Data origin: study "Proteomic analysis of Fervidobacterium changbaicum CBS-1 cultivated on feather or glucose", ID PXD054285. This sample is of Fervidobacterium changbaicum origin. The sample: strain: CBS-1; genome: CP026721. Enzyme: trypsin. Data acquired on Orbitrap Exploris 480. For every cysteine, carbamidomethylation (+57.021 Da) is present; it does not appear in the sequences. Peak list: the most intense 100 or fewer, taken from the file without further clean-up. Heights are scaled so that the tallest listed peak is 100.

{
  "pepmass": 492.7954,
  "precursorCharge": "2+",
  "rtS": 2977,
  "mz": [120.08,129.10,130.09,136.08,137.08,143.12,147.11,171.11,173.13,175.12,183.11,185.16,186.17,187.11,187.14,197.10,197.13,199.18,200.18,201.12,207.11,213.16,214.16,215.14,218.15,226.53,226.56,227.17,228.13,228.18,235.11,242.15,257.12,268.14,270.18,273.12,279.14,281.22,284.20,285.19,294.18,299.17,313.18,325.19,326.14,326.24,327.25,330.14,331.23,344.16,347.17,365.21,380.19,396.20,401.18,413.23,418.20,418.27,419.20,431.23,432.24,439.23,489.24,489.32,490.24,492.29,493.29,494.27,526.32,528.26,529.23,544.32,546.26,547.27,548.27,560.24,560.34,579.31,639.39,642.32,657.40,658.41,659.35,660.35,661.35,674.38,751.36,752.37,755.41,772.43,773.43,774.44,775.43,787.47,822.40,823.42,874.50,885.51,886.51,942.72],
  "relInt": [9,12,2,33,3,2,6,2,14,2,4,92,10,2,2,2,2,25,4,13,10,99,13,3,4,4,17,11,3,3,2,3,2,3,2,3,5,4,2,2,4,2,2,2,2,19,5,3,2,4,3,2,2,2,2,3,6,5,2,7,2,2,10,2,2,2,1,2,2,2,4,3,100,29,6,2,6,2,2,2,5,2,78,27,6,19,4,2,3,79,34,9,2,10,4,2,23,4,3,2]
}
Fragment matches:
- y3+ +GRD, 347.17
- y4+ +A, 418.20
- y5+ +A, 489.24
- y6+ +G, 546.26
- y7+ +L, 659.35
- y8+ +I, 772.43
- y9+ +I, 885.51
- b2+ +VI, 213.16
- b3+ +I, 326.24
- y2-NH3+, 273.12
- y3-NH3+, 330.14
- y4-NH3+, 401.18
- y6-H2O+, 528.26
- y6-NH3+, 529.23
- y7-NH3+, 642.32
- a2+, 185.16
- internal LG-CO, 143.12
- internal LG, 171.11
- internal II-CO, 199.18
- internal II, 227.17
- internal LGA, 242.15
- internal GAAG, 257.12
- internal ILG, 284.20
- internal LGAA, 313.18
- a2+ isotope, 186.17
- internal II-CO isotope, 200.18
- b2+ isotope, 214.16
- internal II isotope, 228.18
- b3+ isotope, 327.25
- y4+ isotope, 419.20
- y5+ isotope, 490.24
- y6+ isotope, 547.27
- y6+ 2nd isotope, 548.27
- y7+ isotope, 660.35
- y7+ 2nd isotope, 661.35
- y8+ isotope, 773.43
- y8+ 2nd isotope, 774.44
- y8+ 3rd isotope, 775.43
- y9+ isotope, 886.51
Top candidate: VIILGAAGRD
Confidence: very strong, 99%
Molecular formula: C43H77N13O13 | Error: -0.1 ppm | Cleavages seen: 7 of 9 | Protein match: GTPase (CBS1_02390, A0ABX5QQP5) | Protein positions: 8-17 | Protein's organism: Fervidobacterium changbaicum | Termini: one end was not made by the enzyme